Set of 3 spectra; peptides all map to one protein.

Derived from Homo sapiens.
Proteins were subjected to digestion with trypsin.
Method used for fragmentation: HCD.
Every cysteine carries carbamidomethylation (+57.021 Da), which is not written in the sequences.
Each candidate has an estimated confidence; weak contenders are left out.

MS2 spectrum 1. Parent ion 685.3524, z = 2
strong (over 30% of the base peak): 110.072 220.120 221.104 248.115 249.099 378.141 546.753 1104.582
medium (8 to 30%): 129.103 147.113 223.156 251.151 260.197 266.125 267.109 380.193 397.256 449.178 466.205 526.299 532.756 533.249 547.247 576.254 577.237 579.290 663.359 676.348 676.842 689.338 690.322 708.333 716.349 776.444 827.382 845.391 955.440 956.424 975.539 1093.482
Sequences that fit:
#1 QHEAQLHEHIK, probability 99%
Ion assignments: 110.072 is H immonium, 129.103 is y1-H2O, 147.113 is y1, 223.156 is int LH-CO, 248.115 is b2-H2O, 249.099 is b2-NH3, 251.151 is int LH, 260.197 is y2, 266.125 is b2, 267.109 is int HE, 378.141 is b3-NH3, 380.193 is int LHE, 397.256 is y3, 449.178 is b4-NH3, 466.205 is b4, 526.299 is y4, 546.753 is b9-H2O++, 547.247 is b9-NH3++, 576.254 is b5-H2O, 577.237 is b5-NH3, 663.359 is y5, 676.348 is p-H2O++, 676.842 is p-NH3++, 689.338 is b6-H2O, 690.322 is b6-NH3, 776.444 is y6, 827.382 is b7-NH3, 955.440 is b8-H2O, 956.424 is b8-NH3, 975.539 is y8, 1093.482 is b9-NH3, 1104.582 is y9

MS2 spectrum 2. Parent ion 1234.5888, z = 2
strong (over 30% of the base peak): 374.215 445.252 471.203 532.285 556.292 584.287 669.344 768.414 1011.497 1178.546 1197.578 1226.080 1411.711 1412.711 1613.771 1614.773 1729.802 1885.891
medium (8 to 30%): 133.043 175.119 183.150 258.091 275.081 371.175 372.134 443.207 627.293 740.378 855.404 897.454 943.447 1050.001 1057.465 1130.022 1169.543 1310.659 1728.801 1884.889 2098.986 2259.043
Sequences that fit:
#1 LPCGGVGVDSDTIWNEVHSAGAAR, probability 99%
Ion assignments: 133.043 is C(cam) immonium, 175.119 is y1, 183.150 is a2, 258.091 is int PC, 275.081 is int CGG, 371.175 is b3, 372.134 is int PCGG, 374.215 is y4, 445.252 is y5, 471.203 is int PCGGV, 532.285 is y6, 556.292 is a6, 584.287 is b6, 669.344 is y7, 740.378 is b8, 768.414 is y8, 855.404 is b9, 897.454 is y9, 1011.497 is y10, 1057.465 is b11, 1197.578 is y11, 1226.080 is p-NH3++, 1310.659 is y12, 1411.711 is y13, 1412.711 is y13 M+1, 1613.771 is y15, 1614.773 is y15 M+1, 1728.801 is y16, 1884.889 is y18

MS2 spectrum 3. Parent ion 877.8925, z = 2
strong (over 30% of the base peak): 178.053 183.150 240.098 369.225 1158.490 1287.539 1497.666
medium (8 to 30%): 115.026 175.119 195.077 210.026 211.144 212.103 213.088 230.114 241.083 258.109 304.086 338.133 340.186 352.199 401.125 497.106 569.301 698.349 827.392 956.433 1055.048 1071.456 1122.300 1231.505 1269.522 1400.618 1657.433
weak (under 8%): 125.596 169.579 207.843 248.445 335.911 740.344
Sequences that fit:
#1 QEPIESDEEEAEPPR, probability 99%
Ion assignments: 175.119 is y1, 183.150 is int PI-CO, 211.144 is int PI, 230.114 is a2, 240.098 is b2-H2O, 241.083 is b2-NH3, 258.109 is b2, 338.133 is b3-NH3, 340.186 is int EPI, 352.199 is y3-NH3, 369.225 is y3, 569.301 is y5, 698.349 is y6, 827.392 is y7, 956.433 is y8, 1071.456 is y9, 1158.490 is y10, 1269.522 is y11-H2O, 1287.539 is y11, 1400.618 is y12, 1497.666 is y13

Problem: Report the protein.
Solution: Histone deacetylase 4 (HDAC4, P56524).

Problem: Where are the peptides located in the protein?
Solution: QHEAQLHEHIK (103-113), QEPIESDEEEAEPPR (560-574), LPCGGVGVDSDTIWNEVHSAGAAR (749-772).

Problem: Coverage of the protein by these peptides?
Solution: 50/1084 residues (5%).